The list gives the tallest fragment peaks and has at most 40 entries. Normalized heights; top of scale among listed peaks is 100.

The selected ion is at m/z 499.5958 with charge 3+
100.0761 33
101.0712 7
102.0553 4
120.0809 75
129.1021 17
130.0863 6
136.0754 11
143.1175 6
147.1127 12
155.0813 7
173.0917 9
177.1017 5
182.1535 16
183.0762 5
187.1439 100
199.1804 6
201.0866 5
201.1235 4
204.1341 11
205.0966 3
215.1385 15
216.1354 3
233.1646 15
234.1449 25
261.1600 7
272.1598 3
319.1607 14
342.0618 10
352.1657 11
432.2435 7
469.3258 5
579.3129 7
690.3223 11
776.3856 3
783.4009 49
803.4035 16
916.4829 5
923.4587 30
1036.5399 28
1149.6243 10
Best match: EAFLLFDRVGDSK
Certainty: 0.99
Precursor error: -1.0 ppm
Explained intensity: 38%
Protein: Myosin, light chain 1, alkali; skeletal, fast (myl1, Q6P0G6)
Residues: 53-65
Organism: Danio rerio
Measured neutral mass: 1495.766 Da
Marked peaks:
y1 147.11
y2 234.14
y7 776.39
y8 923.46
y9 1036.54
y10 1149.62
b2 201.09
y1-H2O 129.10
y1-NH3 130.09
y2-H2O 216.14
b2-H2O 183.08
a1 102.06
a2 173.09
immonium F 120.08

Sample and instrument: The material is from Danio rerio. Recorded for this sample: material: larval heads. The protease here was trypsin. For these measurements the instrument was Q Exactive. These are deconvoluted peaks, so an ion of higher charge, the precursor included, can appear at its 1+ m/z.